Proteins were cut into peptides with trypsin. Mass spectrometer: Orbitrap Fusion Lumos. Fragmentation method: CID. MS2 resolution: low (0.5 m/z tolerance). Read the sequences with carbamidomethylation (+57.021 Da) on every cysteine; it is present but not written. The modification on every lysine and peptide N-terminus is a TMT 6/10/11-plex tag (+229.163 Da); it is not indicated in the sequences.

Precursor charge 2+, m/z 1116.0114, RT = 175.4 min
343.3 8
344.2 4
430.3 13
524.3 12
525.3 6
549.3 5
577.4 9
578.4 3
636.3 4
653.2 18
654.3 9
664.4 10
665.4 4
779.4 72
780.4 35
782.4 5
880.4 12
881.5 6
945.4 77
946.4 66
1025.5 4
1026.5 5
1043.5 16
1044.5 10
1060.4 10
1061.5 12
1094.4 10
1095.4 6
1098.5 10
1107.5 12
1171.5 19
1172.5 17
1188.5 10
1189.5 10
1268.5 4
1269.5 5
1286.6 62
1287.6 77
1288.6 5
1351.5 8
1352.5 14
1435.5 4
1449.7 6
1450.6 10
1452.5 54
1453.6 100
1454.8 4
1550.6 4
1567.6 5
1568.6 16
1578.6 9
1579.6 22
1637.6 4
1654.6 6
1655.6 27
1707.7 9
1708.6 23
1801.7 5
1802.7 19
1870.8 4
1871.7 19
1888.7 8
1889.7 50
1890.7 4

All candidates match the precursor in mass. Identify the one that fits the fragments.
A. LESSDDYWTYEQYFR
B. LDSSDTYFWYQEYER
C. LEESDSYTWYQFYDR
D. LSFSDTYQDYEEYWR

D, peptide LSFSDTYQDYEEYWR.

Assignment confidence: 99%
Peak identities: 945.4 (y6); 779.4 (b5); 1286.6 (b9); 1452.5 (y10); 780.4 (b5 isotope); 1171.5 (b8); 1871.7 (y14-NH3); 653.2 (y4); 1172.5 (b8 isotope); 1043.5 (b7); 430.3 (b2); 524.3 (y3); 880.4 (b6); 1044.5 (b7 isotope); 664.4 (b4); 1060.4 (y7); 1188.5 (y8); 1707.7 (b12); 1578.6 (b11); 577.4 (b3); 654.3 (y4 isotope); 1888.7 (y14); 1351.5 (y9); 343.3 (b1); 1654.6 (y12); 881.5 (b6 isotope); 1449.7 (b10); 1269.5 (b9-NH3); 1567.6 (y11); 549.3 (a3); 1026.5 (b7-NH3); 1801.7 (y13); 782.4 (y5); 1268.5 (b9-H2O); 665.4 (b4 isotope); 1550.6 (y11-NH3); 1025.5 (b7-H2O); 1435.5 (y10-NH3); 1637.6 (y12-NH3); 578.4 (b3 isotope)